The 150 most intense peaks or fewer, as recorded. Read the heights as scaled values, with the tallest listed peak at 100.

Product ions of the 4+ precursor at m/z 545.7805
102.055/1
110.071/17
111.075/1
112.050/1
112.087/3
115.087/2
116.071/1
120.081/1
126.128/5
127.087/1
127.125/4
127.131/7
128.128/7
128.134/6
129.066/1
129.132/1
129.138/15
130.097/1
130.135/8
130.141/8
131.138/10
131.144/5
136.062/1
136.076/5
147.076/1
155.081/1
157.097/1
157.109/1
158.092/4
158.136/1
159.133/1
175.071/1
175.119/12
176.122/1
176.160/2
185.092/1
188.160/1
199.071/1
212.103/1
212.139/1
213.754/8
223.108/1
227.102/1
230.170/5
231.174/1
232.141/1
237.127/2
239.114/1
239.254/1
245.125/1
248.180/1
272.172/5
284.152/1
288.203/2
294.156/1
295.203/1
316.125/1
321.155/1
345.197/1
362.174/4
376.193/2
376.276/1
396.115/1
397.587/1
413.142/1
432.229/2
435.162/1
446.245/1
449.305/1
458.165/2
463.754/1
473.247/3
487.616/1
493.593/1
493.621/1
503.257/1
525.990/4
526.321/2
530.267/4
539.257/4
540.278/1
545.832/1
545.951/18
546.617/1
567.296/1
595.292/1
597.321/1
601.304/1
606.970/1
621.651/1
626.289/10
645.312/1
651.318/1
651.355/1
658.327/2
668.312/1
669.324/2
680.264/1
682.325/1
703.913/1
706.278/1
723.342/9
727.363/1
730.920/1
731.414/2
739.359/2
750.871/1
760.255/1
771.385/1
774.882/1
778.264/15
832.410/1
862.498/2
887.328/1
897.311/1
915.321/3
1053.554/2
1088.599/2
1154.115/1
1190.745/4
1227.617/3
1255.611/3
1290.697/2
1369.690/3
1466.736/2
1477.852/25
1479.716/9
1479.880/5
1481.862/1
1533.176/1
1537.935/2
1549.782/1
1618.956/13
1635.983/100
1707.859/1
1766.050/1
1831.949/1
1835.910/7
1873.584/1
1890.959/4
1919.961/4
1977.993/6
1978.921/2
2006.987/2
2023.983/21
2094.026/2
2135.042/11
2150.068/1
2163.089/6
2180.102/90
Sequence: [TMT6plex]-DQGGAGEGLVRSANGFPYR - very likely, 90%
Mods: a TMT 6/10/11-plex tag on the N-terminus
Elemental formula: C91[13C]4H147N28[15N]O30
Theoretical neutral mass: 2179.0973 Da
Error: -2.0 ppm
Species: Homo sapiens
Measured neutral mass: 2179.093 Da
Stretches of unproven order: G4-A5, G6-E7, G8-N14, G15-Y18
Peak assignments: 102.06 E immonium | 112.09 R-NH3 immonium | 120.08 F immonium | 126.13 tag reporter | 127.13 tag reporter | 127.13 tag reporter | 128.13 tag reporter | 128.13 tag reporter | 129.13 tag reporter | 129.14 tag reporter | 130.14 tag reporter | 130.14 tag reporter | 131.14 tag reporter | 131.14 tag reporter | 136.08 Y immonium | 157.11 y1-H2O | 158.09 y1-NH3 | 175.12 y1 | 176.12 y1 iso1 | 230.17 whole tag | 231.17 whole tag iso1 | 321.16 y2-NH3 | 345.20 b1 | 446.25 y12+++ | 473.25 b2 | 530.27 b3 | 658.33 b5 | 727.36 parent+++ | 771.39 b14++ | 1707.86 y17 | 1835.91 y18

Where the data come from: The origin of the sample is Homo sapiens. The peptides result from digestion with trypsin. For these measurements the instrument was Q Exactive HF-X. The peak lists were processed by MaxQuant, which moves fragments of known charge to their 1+ m/z.